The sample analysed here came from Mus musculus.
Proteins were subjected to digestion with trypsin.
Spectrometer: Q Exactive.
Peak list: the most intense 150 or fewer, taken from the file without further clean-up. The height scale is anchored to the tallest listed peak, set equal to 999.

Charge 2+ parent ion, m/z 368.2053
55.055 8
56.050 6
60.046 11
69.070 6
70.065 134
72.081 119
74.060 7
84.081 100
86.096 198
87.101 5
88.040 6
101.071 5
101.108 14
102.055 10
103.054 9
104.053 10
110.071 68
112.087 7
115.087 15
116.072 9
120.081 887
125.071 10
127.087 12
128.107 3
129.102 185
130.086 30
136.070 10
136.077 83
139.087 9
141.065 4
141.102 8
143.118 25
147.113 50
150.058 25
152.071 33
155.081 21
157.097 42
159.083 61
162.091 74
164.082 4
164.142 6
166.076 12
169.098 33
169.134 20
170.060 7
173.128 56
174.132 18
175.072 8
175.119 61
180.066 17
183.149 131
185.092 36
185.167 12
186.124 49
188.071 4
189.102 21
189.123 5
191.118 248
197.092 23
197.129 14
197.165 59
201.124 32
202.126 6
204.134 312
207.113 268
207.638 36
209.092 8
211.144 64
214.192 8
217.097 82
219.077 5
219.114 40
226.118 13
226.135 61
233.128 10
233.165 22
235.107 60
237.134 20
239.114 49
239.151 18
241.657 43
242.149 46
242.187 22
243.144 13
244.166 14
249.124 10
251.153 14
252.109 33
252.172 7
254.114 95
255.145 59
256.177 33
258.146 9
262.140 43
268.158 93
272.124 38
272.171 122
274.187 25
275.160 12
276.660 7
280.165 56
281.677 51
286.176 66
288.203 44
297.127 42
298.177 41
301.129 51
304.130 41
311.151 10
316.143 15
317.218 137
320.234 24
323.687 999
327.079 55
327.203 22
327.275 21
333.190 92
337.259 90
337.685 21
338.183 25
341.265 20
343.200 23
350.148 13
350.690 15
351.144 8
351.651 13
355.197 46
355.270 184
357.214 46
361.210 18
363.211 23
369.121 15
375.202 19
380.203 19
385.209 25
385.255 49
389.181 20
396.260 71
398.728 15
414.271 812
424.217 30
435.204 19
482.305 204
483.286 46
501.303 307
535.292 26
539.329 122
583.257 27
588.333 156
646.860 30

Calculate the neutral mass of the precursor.
734.396 Da, calculated as (m/z − 1.00728) × 2.

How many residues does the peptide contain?
It has 7 residues.

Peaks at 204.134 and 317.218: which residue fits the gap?
Gap 113.084: leucine or isoleucine (L/I), residue mass 113.084.

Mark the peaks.
70.065 (imm. P) | 84.081 (imm. K-NH3) | 86.096 (imm. L/I) | 101.108 (imm. K) | 120.081 (imm. F) | 129.102 (y1-H2O) | 130.086 (y1-NH3) | 147.113 (y1) | 157.097 (SP-CO internal) | 175.072 (SS internal) | 183.149 (PL-CO internal) | 185.092 (SP internal) | 186.124 (y2-H2O) | 204.134 (y2) | 207.113 (a2) | 207.638 (y4^2+) | 211.144 (PL internal) | 217.097 (b2-H2O) | 235.107 (b2) | 242.149 (y5-H2O^2+) | 251.153 (y5^2+) | 254.114 (SSP-H2O internal) | 272.124 (SSP internal) | 280.165 (SPL-H2O internal) | 298.177 (SPL internal) | 304.130 (b3-H2O) | 317.218 (y3) | 355.197 (SPLG internal) | 385.209 (SSPL internal) | 396.260 (y4-H2O) | 414.271 (y4) | 501.303 (y5) | 588.333 (y6)

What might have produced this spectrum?
FSSPLGK
Certainty: confident, 99%

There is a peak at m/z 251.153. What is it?
The ion y5^2+ accounts for m/z 251.153: the last 5 residues (SPLGK), charge 2+.

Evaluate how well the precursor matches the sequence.
m/z calculated: 368.2054. Resulting error: -0.3 ppm.

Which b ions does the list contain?
b2.

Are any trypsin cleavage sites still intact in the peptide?
No missed sites.